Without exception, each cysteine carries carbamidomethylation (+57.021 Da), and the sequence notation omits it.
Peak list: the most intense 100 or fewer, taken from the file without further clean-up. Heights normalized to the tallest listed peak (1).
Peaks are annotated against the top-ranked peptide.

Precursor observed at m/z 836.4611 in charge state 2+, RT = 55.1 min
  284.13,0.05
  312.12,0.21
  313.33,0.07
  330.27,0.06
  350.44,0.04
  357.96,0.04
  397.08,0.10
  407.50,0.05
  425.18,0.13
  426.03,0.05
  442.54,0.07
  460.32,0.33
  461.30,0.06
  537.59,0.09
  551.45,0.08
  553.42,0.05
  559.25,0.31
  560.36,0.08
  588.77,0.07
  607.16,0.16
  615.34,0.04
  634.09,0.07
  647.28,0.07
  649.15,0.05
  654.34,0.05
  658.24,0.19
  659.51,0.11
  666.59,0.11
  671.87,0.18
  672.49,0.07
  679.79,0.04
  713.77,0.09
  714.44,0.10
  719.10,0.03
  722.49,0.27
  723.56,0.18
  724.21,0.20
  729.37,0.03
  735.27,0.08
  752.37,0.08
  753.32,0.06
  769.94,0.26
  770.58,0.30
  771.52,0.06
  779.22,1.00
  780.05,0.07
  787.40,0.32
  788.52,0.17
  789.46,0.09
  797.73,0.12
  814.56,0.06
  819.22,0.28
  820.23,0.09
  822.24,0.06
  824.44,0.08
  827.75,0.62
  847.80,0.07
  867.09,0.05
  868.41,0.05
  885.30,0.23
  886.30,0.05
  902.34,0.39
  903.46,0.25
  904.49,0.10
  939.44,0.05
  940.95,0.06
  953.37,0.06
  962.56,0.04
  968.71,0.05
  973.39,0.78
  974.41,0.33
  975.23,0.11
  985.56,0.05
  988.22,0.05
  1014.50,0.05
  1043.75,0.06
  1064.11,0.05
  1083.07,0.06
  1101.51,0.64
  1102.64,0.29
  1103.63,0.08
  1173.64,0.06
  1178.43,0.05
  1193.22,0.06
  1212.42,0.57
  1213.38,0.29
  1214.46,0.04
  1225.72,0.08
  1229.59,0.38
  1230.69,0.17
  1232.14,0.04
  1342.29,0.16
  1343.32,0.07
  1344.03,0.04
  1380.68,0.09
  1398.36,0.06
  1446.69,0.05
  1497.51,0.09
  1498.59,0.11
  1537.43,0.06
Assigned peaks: 460.32 y3, 559.25 y4, 658.24 y5, 787.40 y6, 902.34 y7, 973.39 y8, 1101.51 y9, 1229.59 y10, 615.34 y10++, 671.87 y11++, 722.49 y12++, 779.22 y13++, 885.30 b8, 1014.50 b9, 1212.42 b11, 769.94 y13-H2O++, 312.12 b3-H2O, 425.18 b4-H2O, 752.37 b7-H2O, 868.41 b8-NH3, 1380.68 b12-H2O, 827.75 p-H2O++, 426.03 b4-H2O isotope, 461.30 y3 isotope, 560.36 y4 isotope, 788.52 y6 isotope, 886.30 b8 isotope, 903.46 y7 isotope, 974.41 y8 isotope, 1102.64 y9 isotope, 1213.38 b11 isotope, 1230.69 y10 isotope
Putative peptide: DLTIQKADEVVWVR, 0.99
Formula: C75H122N20O23 | Precursor mass error: +5.1 ppm | Backbone bonds with an ion: 11 of 13 | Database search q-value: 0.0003 | Species: Homo sapiens | Order taken from the database: W12-R14

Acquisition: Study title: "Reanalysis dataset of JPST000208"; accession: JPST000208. Sample origin: Homo sapiens. The sample: material: cultured cells; health: colorectal cancer; mixed cell lines: SW480 (non-metastatic) and SW620 (metastatic). The peptides come from proteins digested with trypsin. The mass spectrometer used for acquisition was LTQ Orbitrap Velos. Fragment m/z values are accurate only to about 0.5.